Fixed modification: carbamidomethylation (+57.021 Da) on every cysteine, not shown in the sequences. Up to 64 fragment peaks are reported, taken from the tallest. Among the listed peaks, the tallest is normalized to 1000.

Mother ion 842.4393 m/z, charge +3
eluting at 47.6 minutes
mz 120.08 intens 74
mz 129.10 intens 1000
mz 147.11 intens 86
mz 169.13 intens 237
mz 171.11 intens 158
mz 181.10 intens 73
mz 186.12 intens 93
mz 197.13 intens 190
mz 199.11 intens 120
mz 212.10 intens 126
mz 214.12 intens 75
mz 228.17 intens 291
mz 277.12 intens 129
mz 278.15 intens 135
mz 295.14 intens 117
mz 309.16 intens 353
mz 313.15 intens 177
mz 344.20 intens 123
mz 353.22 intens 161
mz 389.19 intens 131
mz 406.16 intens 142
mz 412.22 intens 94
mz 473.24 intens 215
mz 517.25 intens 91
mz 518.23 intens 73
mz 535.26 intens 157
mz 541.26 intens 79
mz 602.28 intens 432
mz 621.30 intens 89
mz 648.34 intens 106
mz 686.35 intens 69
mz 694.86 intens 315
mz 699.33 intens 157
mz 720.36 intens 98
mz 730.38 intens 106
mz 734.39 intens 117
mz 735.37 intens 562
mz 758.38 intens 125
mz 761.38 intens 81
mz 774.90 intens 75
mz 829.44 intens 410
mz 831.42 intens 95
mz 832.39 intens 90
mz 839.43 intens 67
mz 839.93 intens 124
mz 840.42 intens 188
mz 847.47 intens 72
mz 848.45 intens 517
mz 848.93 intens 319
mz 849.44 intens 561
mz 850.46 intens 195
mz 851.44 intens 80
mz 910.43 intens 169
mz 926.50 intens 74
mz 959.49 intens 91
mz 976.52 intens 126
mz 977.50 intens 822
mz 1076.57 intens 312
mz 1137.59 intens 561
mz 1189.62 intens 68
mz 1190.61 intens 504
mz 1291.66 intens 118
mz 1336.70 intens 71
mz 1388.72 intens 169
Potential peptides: {"VKPVFEEPPNPTNVEISLQQ[Deamidated]MK": "75%", "VKPVFEEPPNPTNVEISLQ[Deamidated]QMK": "25%"}
Too few site-determining ions to place the modification firmly.
Protein: Tropomodulin-2 (TMOD2, Q9NZR1)
Species: Homo sapiens
Measured neutral mass: 2524.296 Da
Marked peaks for the first candidate: 120.08 is F immonium, 129.10 is y1-H2O, 147.11 is y1, 169.13 is internal-PV-CO, 171.11 is internal-PT-CO, 181.10 is internal-PT-H2O, 186.12 is internal-NV-CO, 197.13 is internal-PV, 199.11 is internal-PT, 212.10 is internal-PN, 214.12 is internal-NV, 228.17 is b2, 277.12 is internal-FE, 278.15 is y2, 295.14 is internal-NPT-H2O, 309.16 is internal-PPN, 313.15 is internal-NPT, 344.20 is internal-PVF, 389.19 is y3-H2O, 406.16 is internal-FEE, 412.22 is internal-PTNV, 473.24 is internal-PVFE, 517.25 is y4-H2O, 518.23 is y4-NH3, 535.26 is y4, 541.26 is internal-PTNVE, 602.28 is internal-PVFEE, 621.30 is internal-PPNPTN, 648.34 is y5, 686.35 is y12-NH3(2+), 694.86 is y12(2+), 699.33 is internal-PVFEEP, 735.37 is y6, 774.90 is b14(2+), 829.44 is b7, 831.42 is y7-NH3, 839.43 is b15(2+), 839.93 is y15-H2O(2+), 840.42 is y15-NH3(2+), 848.45 is y7, 848.93 is y15(2+), 926.50 is b8, 959.49 is y8-H2O, 977.50 is y8, 1076.57 is y9, 1137.59 is b10, 1190.61 is y10, 1291.66 is y11, 1388.72 is y12

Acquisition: Sample organism: Homo sapiens. Digestion was done with trypsin. Fragmentation mode: HCD.